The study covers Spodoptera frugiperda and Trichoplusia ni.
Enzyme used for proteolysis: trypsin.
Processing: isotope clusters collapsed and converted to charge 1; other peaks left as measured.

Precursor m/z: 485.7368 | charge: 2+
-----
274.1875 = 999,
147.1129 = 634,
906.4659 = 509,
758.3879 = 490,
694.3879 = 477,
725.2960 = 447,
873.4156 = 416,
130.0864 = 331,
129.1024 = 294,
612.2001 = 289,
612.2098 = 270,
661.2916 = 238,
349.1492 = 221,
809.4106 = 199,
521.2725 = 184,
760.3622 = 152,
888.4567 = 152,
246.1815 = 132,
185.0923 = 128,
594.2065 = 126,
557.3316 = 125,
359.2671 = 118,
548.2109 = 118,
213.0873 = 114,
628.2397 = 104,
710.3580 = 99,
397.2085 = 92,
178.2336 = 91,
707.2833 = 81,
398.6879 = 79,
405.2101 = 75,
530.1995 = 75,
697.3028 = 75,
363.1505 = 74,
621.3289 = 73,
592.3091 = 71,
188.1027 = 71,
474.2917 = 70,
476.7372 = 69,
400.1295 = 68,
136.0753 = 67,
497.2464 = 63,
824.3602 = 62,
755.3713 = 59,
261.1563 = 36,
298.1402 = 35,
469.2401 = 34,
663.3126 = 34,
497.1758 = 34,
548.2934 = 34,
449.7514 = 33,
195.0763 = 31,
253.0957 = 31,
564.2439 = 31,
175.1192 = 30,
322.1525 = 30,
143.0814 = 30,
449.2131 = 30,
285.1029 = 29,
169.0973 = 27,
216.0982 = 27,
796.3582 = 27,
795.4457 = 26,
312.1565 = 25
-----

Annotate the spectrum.
y1-H2O 129.1024, y1-NH3 130.0864, y1 147.1129, a2 185.0923, b2-H2O 195.0763, b2 213.0873, y2 246.1815, internal DH 253.0957, internal HM(ox) 285.1029, a3 322.1525, y3 359.2671, b6++ 363.1505, internal DHM(ox) 400.1295, y4 474.2917, precursor-H2O++ 476.7372, b5-CH4SO 548.2109, y5-CH4SO 557.3316, b5 612.2098, y5 621.3289, b6-CH4SO 661.2916, y6-CH4SO 694.3879, a6 697.3028, b6-H2O 707.2833, b6 725.2960, y6 758.3879, b7-CH4SO 760.3622, b7 824.3602, y7 873.4156

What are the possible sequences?
1. PDHM(ox)DLVK - 0.99